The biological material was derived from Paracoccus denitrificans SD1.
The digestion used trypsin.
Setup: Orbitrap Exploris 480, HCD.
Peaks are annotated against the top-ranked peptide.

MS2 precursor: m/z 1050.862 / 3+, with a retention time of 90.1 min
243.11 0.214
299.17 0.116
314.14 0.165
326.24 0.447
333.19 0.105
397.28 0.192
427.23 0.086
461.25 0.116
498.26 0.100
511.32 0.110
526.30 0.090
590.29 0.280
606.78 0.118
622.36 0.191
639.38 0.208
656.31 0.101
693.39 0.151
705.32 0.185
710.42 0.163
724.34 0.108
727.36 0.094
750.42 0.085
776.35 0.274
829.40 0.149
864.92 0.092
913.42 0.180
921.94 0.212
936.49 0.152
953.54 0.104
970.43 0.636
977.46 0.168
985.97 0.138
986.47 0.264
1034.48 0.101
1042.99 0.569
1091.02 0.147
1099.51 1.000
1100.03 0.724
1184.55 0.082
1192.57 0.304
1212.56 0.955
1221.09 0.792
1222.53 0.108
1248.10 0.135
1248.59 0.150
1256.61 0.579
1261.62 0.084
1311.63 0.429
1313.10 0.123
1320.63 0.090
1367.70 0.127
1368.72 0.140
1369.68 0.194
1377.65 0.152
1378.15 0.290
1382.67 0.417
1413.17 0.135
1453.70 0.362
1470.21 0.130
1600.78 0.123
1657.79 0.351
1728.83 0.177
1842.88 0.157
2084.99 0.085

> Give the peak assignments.
y3 333.19, y4 461.25, y5 590.29, y6 705.32, y7 776.35, y8 913.42, y9 970.43, y11 1212.56, y11(2+) 606.78, y12 1311.63, y12(2+) 656.31, y13 1382.67, y14 1453.70, y14(2+) 727.36, y15 1600.78, y16 1657.79, y16(2+) 829.40, y17 1728.83, y17(2+) 864.92, y18 1842.88, y18(2+) 921.94, y19(2+) 985.97, y20 2084.99, y20(2+) 1042.99, y22(2+) 1192.57, y23(2+) 1221.09, y24(2+) 1256.61, y25(2+) 1320.63, y26(2+) 1377.65, y27(2+) 1413.17, b3 326.24, b4 397.28, b5 511.32, b6 639.38, b7 710.42, y19-17(2+) 977.46, y20-17(2+) 1034.48, y21-17(2+) 1091.02, y24-17(2+) 1248.10, b6-17 622.36, b7-17 693.39, b8-17 750.42, b9-17 936.49, NQ internal 243.11, LAN internal 299.17, ANQ internal 314.14, LANQ internal 427.23, y19(2+) iso1 986.47, y26(2+) iso1 1378.15

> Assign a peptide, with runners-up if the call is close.
VILANQAGWLNQNAGFAAVIEGHADEQGTR
Probability: 0.99
Competing matches: n/a

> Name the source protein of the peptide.
Peptidoglycan-associated lipoprotein (pal, A1AZV5), residues 80 to 109.